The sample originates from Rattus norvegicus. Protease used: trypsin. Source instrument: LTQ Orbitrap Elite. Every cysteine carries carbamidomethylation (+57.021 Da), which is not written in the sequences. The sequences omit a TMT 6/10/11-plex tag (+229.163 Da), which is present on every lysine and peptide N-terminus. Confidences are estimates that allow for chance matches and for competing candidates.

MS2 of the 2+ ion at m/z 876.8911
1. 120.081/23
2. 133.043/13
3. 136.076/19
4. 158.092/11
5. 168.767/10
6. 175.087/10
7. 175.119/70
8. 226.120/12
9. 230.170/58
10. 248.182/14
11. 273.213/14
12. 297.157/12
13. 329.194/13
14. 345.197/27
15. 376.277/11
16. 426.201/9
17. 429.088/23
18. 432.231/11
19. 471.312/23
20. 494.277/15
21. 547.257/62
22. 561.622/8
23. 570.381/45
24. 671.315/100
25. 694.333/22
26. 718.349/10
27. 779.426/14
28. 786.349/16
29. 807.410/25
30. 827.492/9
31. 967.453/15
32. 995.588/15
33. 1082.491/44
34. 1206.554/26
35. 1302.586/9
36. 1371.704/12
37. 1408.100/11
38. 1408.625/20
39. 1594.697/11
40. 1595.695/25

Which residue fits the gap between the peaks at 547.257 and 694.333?
A residue mass of 147.068, that of phenylalanine (F), matches the observed gap of 147.076.

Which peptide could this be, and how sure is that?
DSDFLCDYGFER - 99%

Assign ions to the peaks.
- 671.315: y5
- 175.119: y1
- 547.257: b3
- 230.170: whole tag
- 345.197: b1
- 807.410: b5
- 120.081: imm. F
- 694.333: b4
- 136.076: imm. Y
- 786.349: y6
- 967.453: b6
- 133.043: imm. C(cam)
- 432.231: b2
- 158.092: y1-NH3

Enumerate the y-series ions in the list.
y1, y5 and y6.